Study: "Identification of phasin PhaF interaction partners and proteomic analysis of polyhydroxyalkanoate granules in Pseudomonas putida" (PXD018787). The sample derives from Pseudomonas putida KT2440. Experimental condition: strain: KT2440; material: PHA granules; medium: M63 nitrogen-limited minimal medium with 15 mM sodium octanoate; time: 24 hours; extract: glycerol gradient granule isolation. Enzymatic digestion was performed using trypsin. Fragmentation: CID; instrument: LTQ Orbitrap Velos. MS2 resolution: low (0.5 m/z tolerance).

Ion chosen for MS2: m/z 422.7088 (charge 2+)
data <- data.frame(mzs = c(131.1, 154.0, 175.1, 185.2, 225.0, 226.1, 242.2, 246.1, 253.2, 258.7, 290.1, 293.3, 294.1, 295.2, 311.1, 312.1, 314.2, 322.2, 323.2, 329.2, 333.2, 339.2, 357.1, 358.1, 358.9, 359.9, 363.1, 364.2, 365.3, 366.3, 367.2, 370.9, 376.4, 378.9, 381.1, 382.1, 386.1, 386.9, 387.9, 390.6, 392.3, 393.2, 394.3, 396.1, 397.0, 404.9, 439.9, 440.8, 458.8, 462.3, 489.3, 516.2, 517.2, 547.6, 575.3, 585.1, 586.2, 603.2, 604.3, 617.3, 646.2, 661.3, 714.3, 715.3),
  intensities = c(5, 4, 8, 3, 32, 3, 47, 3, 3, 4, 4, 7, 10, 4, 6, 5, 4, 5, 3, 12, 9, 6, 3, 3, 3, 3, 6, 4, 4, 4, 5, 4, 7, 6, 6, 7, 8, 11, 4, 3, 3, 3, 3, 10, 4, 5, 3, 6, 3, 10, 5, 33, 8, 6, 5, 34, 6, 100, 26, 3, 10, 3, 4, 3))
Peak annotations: 175.1 y1 | 225.0 b2-NH3 | 242.2 b2 | 290.1 y2 | 311.1 b3-H2O | 329.2 b3 | 516.2 y4 | 517.2 y4 M+1 | 603.2 y5 | 604.3 y5 M+1 | 714.3 y6-NH3
Top candidate: LQSPEDR
Confidence in the match: very high, 98%
Elemental formula: C34H57N11O14
Precursor error: -6.6 ppm
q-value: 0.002
Organism: Pseudomonas putida
Order not fixed by the main ion series: L1-Q2, P4-E5